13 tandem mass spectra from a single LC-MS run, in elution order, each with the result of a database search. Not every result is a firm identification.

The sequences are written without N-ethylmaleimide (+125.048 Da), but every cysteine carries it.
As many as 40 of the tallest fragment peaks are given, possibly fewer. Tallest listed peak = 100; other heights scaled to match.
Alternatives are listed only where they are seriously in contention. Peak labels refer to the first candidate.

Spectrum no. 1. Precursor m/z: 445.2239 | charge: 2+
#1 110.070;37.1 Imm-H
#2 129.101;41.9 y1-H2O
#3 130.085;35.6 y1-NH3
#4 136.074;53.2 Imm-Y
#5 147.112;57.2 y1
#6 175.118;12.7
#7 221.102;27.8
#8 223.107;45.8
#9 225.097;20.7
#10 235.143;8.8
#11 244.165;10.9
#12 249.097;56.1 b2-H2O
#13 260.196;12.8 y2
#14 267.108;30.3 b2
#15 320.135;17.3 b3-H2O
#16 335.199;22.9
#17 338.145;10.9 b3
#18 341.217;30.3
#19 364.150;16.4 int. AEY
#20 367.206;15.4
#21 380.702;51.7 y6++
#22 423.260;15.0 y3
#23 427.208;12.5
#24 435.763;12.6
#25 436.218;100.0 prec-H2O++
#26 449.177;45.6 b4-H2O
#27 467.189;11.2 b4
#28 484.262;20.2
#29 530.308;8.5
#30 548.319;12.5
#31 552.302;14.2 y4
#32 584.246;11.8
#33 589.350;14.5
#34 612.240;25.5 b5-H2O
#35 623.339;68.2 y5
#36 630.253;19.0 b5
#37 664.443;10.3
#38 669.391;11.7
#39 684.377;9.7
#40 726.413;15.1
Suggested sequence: EHAEYLK [0.99]

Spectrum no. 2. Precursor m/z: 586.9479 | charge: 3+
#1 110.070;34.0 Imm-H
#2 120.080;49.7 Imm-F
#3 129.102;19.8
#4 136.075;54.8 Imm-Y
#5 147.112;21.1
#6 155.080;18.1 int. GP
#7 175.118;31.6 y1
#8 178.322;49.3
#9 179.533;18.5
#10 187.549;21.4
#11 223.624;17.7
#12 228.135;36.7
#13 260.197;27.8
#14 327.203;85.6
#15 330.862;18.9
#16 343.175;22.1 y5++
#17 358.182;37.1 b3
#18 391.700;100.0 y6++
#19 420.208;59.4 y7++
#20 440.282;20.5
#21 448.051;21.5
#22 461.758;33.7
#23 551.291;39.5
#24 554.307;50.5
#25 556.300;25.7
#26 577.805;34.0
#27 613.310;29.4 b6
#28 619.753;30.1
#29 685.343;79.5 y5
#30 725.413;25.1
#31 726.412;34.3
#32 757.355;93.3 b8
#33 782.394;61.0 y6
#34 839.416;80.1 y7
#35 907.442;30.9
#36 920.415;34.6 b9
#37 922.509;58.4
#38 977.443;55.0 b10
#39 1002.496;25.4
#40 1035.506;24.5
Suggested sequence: RSNPSASGYGPPEHFR [0.90]

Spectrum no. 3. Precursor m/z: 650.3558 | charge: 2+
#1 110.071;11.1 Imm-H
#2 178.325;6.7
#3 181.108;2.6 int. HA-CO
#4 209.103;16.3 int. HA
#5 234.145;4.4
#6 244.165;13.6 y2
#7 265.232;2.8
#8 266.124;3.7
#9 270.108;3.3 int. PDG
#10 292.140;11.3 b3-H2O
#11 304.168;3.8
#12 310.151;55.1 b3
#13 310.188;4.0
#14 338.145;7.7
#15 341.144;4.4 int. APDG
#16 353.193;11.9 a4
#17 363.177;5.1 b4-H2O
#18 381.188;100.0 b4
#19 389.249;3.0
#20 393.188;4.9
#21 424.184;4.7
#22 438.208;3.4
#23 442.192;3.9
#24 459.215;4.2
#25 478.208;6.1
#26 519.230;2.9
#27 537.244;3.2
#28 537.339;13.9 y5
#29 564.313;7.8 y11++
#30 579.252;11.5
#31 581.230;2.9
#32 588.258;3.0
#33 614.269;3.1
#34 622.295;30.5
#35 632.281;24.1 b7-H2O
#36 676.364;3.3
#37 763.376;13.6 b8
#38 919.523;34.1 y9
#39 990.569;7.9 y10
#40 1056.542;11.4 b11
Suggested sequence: ATHAPDGLPPVPK [0.90]

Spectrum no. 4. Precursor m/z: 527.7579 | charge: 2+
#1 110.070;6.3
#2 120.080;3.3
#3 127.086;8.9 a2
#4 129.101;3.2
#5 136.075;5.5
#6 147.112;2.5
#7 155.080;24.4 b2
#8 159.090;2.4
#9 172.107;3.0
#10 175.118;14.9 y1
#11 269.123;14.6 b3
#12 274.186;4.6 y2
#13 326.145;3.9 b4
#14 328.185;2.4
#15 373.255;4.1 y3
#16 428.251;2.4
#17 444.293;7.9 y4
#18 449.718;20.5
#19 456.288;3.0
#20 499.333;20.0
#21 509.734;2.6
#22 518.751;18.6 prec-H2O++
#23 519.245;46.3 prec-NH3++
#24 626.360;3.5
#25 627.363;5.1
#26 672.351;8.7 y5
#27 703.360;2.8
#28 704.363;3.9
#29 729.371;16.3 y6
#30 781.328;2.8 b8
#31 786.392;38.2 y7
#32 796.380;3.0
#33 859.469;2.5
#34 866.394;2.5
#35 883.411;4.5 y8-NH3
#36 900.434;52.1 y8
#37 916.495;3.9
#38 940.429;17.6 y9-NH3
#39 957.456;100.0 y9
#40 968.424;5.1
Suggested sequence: PGNGGCAVVR [0.99]

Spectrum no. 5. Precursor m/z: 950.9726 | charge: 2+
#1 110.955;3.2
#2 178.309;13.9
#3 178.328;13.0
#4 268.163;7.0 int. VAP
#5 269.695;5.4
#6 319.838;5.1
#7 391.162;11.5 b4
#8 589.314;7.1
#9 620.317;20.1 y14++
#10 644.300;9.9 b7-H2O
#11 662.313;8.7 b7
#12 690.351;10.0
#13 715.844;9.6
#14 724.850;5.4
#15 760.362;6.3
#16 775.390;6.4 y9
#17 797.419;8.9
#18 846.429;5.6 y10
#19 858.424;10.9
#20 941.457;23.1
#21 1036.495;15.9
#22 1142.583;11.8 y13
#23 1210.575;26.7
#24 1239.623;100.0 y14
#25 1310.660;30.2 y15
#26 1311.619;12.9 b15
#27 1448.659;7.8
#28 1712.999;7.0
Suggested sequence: FGADTVAPPAQAGGAAVTN(deam)GK [0.70]

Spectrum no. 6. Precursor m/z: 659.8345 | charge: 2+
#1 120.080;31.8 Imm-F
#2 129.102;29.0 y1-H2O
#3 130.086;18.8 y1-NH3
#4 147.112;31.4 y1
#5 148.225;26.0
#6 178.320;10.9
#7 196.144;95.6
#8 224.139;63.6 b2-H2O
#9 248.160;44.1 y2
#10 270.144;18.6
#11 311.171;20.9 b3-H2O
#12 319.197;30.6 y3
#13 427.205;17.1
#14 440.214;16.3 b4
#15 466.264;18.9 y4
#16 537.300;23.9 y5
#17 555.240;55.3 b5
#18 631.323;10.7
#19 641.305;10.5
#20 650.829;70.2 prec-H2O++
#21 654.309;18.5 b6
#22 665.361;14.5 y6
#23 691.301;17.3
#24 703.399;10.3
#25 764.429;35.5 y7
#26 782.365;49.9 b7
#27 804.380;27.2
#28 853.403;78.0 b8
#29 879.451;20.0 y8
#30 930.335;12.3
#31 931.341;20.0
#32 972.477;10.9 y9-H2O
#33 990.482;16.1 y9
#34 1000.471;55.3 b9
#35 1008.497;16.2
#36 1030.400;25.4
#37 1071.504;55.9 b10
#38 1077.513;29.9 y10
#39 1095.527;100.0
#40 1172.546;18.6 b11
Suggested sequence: QLSE(-h2o)DVQAFATK [0.35] or QLS(-h2o)EDVQAFATK [0.20]
Positional isomers that this scan does not fully resolve.

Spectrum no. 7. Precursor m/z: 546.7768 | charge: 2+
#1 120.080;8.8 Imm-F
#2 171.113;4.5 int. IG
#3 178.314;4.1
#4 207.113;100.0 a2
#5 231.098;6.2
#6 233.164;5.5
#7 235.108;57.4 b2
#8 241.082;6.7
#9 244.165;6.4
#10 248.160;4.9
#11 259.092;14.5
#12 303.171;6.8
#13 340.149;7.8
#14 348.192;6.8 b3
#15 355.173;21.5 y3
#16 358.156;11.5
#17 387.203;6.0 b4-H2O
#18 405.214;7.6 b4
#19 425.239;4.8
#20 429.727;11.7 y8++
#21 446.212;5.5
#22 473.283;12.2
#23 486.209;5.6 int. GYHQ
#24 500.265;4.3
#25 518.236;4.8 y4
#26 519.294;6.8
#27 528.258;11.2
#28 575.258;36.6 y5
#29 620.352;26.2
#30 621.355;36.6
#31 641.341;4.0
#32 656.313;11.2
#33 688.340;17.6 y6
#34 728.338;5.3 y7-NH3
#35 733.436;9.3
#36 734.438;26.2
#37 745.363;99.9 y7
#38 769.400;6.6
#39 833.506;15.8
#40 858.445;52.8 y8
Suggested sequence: SFIGLGYHQA [0.99]

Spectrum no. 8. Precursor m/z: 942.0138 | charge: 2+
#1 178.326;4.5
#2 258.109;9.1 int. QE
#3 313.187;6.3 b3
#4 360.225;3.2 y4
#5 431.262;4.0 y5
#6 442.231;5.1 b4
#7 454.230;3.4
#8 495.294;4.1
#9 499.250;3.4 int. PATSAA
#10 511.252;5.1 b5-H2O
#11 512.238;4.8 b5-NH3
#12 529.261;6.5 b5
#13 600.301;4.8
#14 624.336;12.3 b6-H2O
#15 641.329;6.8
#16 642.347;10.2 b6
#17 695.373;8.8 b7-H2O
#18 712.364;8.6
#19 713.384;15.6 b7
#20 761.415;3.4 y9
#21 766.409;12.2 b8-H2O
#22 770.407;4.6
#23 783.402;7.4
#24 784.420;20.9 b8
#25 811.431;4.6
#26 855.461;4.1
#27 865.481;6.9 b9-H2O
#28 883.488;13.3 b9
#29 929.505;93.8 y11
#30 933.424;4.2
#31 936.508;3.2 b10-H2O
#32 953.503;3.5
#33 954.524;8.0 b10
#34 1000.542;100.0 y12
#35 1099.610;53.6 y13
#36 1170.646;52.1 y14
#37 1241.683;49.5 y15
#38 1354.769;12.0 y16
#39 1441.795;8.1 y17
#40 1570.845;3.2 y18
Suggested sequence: ALQESLAAVAPATSAAAAAAK [0.99]

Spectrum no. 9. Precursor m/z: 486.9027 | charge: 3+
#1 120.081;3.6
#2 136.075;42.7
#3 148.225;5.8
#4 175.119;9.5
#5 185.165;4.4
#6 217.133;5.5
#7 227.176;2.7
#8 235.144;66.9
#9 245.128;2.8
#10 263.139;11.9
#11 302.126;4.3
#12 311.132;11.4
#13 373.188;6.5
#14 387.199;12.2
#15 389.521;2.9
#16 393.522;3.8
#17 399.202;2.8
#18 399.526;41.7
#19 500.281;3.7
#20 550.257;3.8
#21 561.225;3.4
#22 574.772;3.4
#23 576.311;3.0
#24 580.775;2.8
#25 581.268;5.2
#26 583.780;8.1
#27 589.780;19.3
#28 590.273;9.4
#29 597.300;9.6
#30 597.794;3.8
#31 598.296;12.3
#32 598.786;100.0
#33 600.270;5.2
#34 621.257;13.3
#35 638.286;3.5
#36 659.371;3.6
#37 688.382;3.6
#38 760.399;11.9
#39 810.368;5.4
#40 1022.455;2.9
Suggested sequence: unidentified

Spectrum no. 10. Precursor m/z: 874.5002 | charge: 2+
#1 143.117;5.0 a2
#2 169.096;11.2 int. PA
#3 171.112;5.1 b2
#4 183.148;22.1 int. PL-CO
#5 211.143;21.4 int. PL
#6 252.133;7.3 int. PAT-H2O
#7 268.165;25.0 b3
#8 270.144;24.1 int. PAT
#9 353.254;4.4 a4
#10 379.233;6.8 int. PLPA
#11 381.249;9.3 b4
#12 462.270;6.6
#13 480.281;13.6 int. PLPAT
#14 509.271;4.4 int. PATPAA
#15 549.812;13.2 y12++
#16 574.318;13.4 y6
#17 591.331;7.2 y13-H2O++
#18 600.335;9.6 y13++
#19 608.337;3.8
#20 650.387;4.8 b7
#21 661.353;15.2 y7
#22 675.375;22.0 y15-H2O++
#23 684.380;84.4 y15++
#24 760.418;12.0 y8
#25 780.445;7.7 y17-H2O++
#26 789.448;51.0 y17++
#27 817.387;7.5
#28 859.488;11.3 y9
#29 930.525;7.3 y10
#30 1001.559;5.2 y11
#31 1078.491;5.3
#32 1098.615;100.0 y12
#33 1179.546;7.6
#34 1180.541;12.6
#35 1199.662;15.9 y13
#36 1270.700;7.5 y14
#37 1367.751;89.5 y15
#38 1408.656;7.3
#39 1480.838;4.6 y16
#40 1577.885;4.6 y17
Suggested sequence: AVPLPATPAAVVSPAASTK [0.99]

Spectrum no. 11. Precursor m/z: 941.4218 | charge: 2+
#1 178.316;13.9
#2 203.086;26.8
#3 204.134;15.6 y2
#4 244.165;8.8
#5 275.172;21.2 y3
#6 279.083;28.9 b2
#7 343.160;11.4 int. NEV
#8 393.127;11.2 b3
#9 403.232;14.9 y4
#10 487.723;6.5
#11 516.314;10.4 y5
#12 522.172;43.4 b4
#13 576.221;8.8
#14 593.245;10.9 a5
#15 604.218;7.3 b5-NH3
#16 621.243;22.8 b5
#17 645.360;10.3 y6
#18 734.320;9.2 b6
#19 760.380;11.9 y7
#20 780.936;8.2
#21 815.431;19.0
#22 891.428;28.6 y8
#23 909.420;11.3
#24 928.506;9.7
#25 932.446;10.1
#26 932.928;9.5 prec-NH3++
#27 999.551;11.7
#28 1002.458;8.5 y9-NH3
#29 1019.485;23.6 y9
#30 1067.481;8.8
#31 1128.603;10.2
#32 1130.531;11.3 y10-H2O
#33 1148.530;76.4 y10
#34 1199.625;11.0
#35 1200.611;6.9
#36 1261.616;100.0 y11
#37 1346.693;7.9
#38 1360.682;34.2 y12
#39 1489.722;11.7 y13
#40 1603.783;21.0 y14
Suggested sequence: M(ox)MNEVIEQMDELQAGK [0.50] or MM(ox)NEVIEQMDELQAGK [0.45]
Positional isomers that this scan does not fully resolve.

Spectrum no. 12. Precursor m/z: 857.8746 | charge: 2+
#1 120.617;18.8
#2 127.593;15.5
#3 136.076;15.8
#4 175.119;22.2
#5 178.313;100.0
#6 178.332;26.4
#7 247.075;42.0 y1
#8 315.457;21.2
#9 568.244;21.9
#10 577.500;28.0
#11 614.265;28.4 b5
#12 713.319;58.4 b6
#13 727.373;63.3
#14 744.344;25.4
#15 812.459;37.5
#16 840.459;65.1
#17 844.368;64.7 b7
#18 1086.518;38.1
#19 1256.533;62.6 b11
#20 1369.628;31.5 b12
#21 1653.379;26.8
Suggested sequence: AEHFEVMPEDAIVC [0.90]

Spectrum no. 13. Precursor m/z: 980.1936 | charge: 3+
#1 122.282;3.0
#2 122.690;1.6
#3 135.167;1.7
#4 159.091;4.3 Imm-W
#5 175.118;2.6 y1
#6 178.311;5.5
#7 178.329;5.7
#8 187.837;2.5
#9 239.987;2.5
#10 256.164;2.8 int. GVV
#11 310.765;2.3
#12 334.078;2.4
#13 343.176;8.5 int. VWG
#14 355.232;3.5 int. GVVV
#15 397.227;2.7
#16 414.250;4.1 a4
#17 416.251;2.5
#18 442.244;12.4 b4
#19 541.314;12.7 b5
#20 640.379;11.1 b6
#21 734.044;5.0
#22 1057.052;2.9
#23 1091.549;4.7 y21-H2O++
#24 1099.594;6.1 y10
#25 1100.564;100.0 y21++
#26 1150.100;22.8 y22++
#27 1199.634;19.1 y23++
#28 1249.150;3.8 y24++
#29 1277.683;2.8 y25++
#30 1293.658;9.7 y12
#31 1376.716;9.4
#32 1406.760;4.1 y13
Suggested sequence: VVWGVVVPSANH(ox)ATVIGHGAQALQDLQR [0.35]

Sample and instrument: Organisms in this study: Yarrowia lipolytica and Rhodotorula toruloides. The study tests whether lipid accumulation in nitrogen- or phosphorus-limited oleaginous yeasts comes from higher lipid biosynthetic flux or from less dilution by growth, using 13C-glucose tracing and quantitative proteomics in Rhodotorula toruloides and Yarrowia lipolytica. These runs are label-free, absolute-quantification proteomics of R. toruloides lysate spiked with the UPS2 standard and fractionated by reverse-phase HPLC. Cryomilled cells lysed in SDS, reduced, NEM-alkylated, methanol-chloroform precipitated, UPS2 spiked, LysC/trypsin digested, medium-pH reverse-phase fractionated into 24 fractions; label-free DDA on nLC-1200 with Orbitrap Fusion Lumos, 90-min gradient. Sample conditions: strain: IFO0880; material: cells; method: label-free data-dependent acquisition, Orbitrap Fusion Lumos. The proteins underwent trypsin digestion. The method of fragmentation was HCD.